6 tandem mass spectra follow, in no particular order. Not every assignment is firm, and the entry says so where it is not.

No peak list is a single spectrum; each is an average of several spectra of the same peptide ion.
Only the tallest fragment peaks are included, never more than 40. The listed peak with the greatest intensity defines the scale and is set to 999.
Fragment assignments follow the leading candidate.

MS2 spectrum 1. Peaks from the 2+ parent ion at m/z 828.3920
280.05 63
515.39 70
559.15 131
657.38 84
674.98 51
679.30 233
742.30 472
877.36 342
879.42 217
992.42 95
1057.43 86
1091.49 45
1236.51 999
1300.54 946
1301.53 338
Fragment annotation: y6 (742.30), y11 (1300.54), y11 13C (1301.53)
Candidates:
  NLQPM(ox)ISNPM(ox)STYK, probability 60%

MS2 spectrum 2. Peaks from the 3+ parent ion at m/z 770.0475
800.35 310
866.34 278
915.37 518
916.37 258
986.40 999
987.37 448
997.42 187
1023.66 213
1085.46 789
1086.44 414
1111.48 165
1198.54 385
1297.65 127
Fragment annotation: y7 (800.35), y8 (915.37), y9 (986.40), y10 (1085.46), y11 (1198.54), y12 (1297.65), y18-H2O²⁺ (1023.66), y8 13C (916.37), y9 13C (987.37), y10 13C (1086.44)
Candidates:
  LMENEKHEVIVADNFFTGSK, probability 90%
Formula: C102H158N26O33S | Calculated monoisotopic mass: 2307.1205 Da | Order taken from the database: L1-E8, N14-K20

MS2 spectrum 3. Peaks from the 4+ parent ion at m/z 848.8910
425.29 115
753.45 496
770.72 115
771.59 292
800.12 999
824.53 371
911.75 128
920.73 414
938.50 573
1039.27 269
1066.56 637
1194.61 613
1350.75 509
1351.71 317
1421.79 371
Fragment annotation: y5 (753.45), y6 (824.53), y7 (938.50), y8 (1066.56), y9 (1194.61), y11 (1350.75), y12 (1421.79), y3-H2O (425.29), y28-H2O³⁺ or y28-NH3³⁺ (1039.27), y11 13C (1351.71)
Candidates:
  M(ox)LPDGGADDEERWLAEGIAGVQQNAFYMHR, probability 50%
  MLPDGGADDEERW(ox)LAEGIAGVQQNAFYMHR, probability 5%
Localization is not certain.

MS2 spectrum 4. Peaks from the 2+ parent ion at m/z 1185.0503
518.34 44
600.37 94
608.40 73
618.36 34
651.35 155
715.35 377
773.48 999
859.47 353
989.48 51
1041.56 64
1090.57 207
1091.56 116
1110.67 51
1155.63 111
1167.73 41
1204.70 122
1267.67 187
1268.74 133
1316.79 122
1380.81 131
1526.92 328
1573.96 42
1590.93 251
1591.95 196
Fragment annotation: y11 (1267.67), y12 (1380.81), y14 (1590.93), b10 (989.48), y14-NH3 (1573.96), y11 13C (1268.74), y14 13C (1591.95)
Candidates:
  PAM(ox)SGGM(ox)DPLLLNGM(ox)YDQGVVR, probability 60%

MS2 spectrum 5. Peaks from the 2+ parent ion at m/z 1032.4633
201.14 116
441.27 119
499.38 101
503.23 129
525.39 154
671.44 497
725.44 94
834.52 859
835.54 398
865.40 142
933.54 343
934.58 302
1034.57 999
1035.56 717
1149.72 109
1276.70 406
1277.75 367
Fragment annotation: y5 (671.44), y6 (834.52), y7 (933.54), y8 (1034.57), y10 (1276.70), y6 13C (835.54), y8 13C (1035.56), y10 13C (1277.75)
Candidates:
  NGNNGDSEEITVYDYFVK, probability 90%
Formula: C90H130N22O34 | Calculated monoisotopic mass: 2062.9120 Da | Order taken from the database: N1-E8, E9-I10, D14-K18

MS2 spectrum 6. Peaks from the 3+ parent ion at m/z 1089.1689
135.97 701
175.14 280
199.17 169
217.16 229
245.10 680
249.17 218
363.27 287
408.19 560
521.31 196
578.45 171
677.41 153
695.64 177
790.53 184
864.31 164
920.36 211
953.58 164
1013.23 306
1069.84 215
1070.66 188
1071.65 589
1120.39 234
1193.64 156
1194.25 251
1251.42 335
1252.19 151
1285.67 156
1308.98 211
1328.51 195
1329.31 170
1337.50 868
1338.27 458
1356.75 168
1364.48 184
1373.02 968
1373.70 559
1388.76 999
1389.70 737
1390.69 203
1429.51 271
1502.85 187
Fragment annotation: y1 (175.14), y5 (578.45), y6 (677.41), y7 (790.53), y8 (953.58), y12 (1389.70), y12²⁺ (695.64), y13 (1502.85), y16²⁺ (920.36), y18²⁺ (1013.23), y19²⁺ (1069.84), y20²⁺ (1120.39), y21²⁺ (1194.25), y22²⁺ (1251.42), y23²⁺ (1308.98), y24²⁺ (1337.50), y25²⁺ (1373.02), y26²⁺ (1429.51), b2 (245.10), b3 (408.19), b4 (521.31), a2 (217.16), immonium Y (135.97), y12 13C (1390.69)
Candidates:
  N(deam)EYLAGDDFTLADLSHLPN(deam)SHYIVNSSDR, probability 99%
Formula: C142H209N37O52 | Calculated monoisotopic mass: 3264.4847 Da | Order taken from the database: N1-E2, A12-D13, L14-H16, P18-H21, N25-D28

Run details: The sample derives from Zea mays. Fragmentation technique: HCD. Expect fragment mass errors of up to 0.5 m/z.